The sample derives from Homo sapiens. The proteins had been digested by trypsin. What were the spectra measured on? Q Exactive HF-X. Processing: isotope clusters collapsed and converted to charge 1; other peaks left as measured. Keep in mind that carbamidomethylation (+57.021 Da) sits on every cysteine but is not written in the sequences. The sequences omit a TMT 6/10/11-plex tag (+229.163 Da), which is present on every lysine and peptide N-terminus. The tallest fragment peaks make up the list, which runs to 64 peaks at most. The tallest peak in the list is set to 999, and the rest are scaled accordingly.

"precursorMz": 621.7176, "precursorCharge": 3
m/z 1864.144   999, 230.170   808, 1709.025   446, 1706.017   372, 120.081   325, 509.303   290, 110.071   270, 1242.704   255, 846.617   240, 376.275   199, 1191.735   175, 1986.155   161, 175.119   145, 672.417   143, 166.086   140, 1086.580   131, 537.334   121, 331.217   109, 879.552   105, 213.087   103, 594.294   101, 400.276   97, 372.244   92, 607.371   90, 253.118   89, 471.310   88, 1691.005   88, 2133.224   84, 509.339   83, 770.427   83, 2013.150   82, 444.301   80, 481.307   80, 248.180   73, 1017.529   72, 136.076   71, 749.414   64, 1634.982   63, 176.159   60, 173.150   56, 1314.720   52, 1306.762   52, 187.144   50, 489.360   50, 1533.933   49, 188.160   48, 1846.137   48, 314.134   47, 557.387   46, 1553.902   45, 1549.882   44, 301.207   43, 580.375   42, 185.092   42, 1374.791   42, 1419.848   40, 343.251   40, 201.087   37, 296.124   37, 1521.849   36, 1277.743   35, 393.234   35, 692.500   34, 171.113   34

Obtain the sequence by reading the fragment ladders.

Precursor m/z 621.7176 at 3+ works out to 1862.131 Da neutral mass.

y ions, from the C-terminus, starting at water plus a proton (19.018):
y1 376.275: +357.257 = K(+229.16)
y2 489.360: +113.085 = L/I
y3 846.617: +357.257 = K(+229.16)
y 1191.735: +345.118 = a gap (residues unknown)
y 1306.762: +115.027 = D
y 1419.848: +113.086 = L/I
How far from the last y ion to MH+? 443.29 = perhaps L/I + T, after taking off the terminal +229.16 (order unknown)

b ions: N-terminus first, starting mass one proton (1.007):
b1 331.217: +330.210 = T with the terminal +229.16
b2 444.301: +113.084 = L/I
b3 557.387: +113.086 = L/I
b4 672.417: +115.030 = D
b 1017.529: +345.112 = a gap (residues unknown)
b 1374.791: +357.262 = K(+229.16)
The gap from the last b ion to the whole peptide (MH+, less water) is 470.34, which corresponds to perhaps K(+229.16) + L/I (order unknown)

Partial sequence: TLLD[gap 345.112]KLK. Read L as L or I.

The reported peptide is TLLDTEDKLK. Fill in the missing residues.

Gap 345.112 -> TED (345.117)
Its calculated mass is 1862.133 Da, and the precursor gives 1862.131.

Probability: 99%
Peak labels: 376.28 (y1), 489.36 (y2), 846.62 (y3), 1191.74 (y6), 1306.76 (y7), 1419.85 (y8), 331.22 (b1), 444.30 (b2), 557.39 (b3), 672.42 (b4), 1017.53 (b7), 1374.79 (b8), 537.33 (y5-NH3++), 230.17 (whole tag)